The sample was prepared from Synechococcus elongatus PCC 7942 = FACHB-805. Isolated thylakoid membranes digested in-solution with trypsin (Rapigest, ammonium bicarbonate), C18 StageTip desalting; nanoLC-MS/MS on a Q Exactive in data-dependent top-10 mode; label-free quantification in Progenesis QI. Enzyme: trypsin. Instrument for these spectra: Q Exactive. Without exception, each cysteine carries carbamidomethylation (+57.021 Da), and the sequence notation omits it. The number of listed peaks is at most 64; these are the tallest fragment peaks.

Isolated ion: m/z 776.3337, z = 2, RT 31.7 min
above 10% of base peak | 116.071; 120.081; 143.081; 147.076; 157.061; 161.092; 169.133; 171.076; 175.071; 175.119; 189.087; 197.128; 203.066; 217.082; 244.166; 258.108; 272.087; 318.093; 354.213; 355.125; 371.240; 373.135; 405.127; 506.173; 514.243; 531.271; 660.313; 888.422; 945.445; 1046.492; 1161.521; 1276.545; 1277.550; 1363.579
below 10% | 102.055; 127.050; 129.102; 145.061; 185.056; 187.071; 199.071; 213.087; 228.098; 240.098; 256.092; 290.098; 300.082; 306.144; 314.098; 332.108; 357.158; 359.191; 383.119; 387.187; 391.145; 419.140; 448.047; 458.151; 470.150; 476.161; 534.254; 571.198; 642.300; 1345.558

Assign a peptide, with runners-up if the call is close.
TSSDDTGIDECPVR (99%)

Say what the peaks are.
102.055 E immonium | 147.076 internal SS-CO | 157.061 internal SS-H2O | 161.092 a2 | 169.133 internal PV-CO | 171.076 b2-H2O | 175.071 internal SS | 175.119 y1 | 185.056 internal SD-H2O | 189.087 b2 | 197.128 internal PV | 199.071 internal DT-H2O | 203.066 internal SD | 217.082 internal DT | 258.108 b3-H2O | 272.087 internal SSD-H2O | 290.098 internal SSD | 300.082 internal SDD-H2O | 314.098 internal DDT-H2O | 318.093 internal SDD | 332.108 internal DDT | 354.213 y3-NH3 | 357.158 internal CPV | 371.240 y3 | 373.135 b4-H2O | 387.187 internal DTGI | 391.145 b4 | 405.127 internal SSDD | 419.140 internal SDDT | 506.173 b5 | 514.243 y4-NH3 | 531.271 y4 | 642.300 y5-H2O | 660.313 y5 | 888.422 y7 | 945.445 y8 | 1046.492 y9 | 1161.521 y10 | 1276.545 y11 | 1277.550 y11 isotope | 1345.558 y12-H2O | 1363.579 y12